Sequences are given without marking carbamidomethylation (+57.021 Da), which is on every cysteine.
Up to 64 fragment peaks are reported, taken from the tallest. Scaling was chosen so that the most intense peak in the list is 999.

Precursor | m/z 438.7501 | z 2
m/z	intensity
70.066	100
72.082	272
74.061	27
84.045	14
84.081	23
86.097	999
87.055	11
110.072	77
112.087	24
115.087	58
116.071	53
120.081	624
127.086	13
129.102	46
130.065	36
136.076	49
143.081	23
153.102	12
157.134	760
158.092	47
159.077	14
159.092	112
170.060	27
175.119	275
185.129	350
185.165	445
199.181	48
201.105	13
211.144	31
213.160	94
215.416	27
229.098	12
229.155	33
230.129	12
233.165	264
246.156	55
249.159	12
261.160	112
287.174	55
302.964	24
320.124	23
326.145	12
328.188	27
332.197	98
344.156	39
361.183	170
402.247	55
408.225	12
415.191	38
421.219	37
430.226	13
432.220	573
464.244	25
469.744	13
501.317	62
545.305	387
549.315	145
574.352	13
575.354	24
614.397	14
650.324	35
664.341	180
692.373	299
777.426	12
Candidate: ALFLAGER, secure, 99%
PTMs: none; Formula: C40H65N11O11; Calculated mass: 875.4865 Da; Precursor error: -1.0 ppm; Bond coverage: 5 of 7; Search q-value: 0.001; Protein: Acetyl-CoA synthetase of the propionate catabolism operon with firefly luciferase-like ATPase domain (prpE, Q0RTP1); Precursor neutral mass: 875.486 Da
Assigned peaks:
y1	175.119
y3	361.183
y4	432.220
y5	545.305
y6	692.373
b2	185.129
b3	332.197
y1-NH3	158.092
y3-NH3	344.156
y4-NH3	415.191
a2	157.134
int LF-CO	233.165
int LF	261.160
E-H2O immonium	84.045
L/I immonium	86.097
R-NH3 immonium	112.087
F immonium	120.081

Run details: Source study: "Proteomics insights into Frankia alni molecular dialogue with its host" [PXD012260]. The sample under study is from Frankia alni ACN14a. Sample details: strain: ACN14a. Cleavage enzyme: trypsin. Instrument: Q Exactive.